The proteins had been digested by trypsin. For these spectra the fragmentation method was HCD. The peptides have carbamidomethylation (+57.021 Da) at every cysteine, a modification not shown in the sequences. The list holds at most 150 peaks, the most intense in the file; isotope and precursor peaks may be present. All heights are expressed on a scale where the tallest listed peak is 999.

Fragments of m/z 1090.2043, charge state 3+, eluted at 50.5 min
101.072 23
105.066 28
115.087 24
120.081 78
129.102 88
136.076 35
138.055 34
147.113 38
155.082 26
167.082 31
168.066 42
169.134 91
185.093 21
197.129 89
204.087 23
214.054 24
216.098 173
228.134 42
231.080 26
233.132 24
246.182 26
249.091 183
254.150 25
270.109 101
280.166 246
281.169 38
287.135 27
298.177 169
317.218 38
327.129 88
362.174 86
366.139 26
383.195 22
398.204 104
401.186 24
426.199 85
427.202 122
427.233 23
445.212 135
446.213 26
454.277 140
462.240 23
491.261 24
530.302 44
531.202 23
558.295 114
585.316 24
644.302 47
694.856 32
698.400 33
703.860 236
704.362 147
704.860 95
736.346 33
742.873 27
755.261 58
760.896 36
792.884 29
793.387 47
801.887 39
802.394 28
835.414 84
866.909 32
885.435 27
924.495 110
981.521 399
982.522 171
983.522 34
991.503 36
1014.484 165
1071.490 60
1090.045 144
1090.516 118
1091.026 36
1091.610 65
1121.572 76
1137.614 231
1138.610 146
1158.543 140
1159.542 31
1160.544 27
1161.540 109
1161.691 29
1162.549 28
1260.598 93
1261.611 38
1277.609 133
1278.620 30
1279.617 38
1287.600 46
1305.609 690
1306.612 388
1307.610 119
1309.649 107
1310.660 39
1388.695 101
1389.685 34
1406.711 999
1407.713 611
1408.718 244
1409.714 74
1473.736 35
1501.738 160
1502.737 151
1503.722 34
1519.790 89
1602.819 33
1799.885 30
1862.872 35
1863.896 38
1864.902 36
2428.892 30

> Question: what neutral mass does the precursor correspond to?
3267.591 Da, i.e. (m/z − 1.00728) × 3.

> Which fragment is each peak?
y1 at 147.11, y2 at 246.18, y3 at 317.22, y4 at 454.28, y5 at 585.32, y6 at 698.40, y8 at 924.50, y9 at 981.52, y9^2+ at 491.26, y11 at 1137.61, y13 at 1309.65, y14 at 1406.71, y14^2+ at 703.86, y15 at 1519.79, b2 at 216.10, b3 at 287.14, b5 at 531.20, b8 at 885.44, b9 at 1014.48, b10 at 1071.49, b11 at 1158.54, b12 at 1305.61, b14 at 1501.74, b15^2+ at 801.89, b17 at 1862.87, y1-18 at 129.10, y14-18 at 1388.70, y14-18^2+ at 694.86, y16-64 at 1602.82, b3-17 at 270.11, b12-18 at 1287.60, b12-18^2+ at 644.30, b15-18^2+ at 792.88, b15-17^2+ at 793.39, b16-17^2+ at 866.91, b25-17^2+ at 1277.61, b29-17^2+ at 1503.72, a14 at 1473.74, internal-PG at 155.08, internal-PV-28 at 169.13, internal-PV at 197.13, internal-TM[+15.9949]-18 at 231.08, internal-TM[+15.9949] at 249.09, internal-VGP at 254.15, internal-PVT-18 at 280.17, internal-PVT at 298.18, internal-PGDG at 327.13, internal-TM[+15.9949]L at 362.17, internal-LPGD at 383.20, internal-PGDGV at 426.20, internal-PVTM[+15.9949] at 445.21, internal-PVTM[+15.9949]L at 558.30, immonium Q at 101.07, immonium F at 120.08, internal-PVT-18 isotope at 281.17, internal-PVTM[+15.9949] isotope at 446.21, y14^2+ isotope at 704.36, y14^2+ 2nd isotope at 704.86, b15^2+ isotope at 802.39, y9 isotope at 982.52, y9 2nd isotope at 983.52, y11 isotope at 1138.61, b11 isotope at 1159.54, b11 2nd isotope at 1160.54, b12 isotope at 1306.61, b12 2nd isotope at 1307.61, y13 isotope at 1310.66, y14 isotope at 1407.71, y14 2nd isotope at 1408.72, y14 3rd isotope at 1409.71, b14 isotope at 1502.74

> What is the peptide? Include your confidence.
SQAEDVRVEGSFPVTM[+15.9949]LPGDGVGPELMHAVK
Assignment confidence: 99%

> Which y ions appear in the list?
y1, y2, y3, y4, y5, y6, y8, y9, y11, y13, y14 and y15.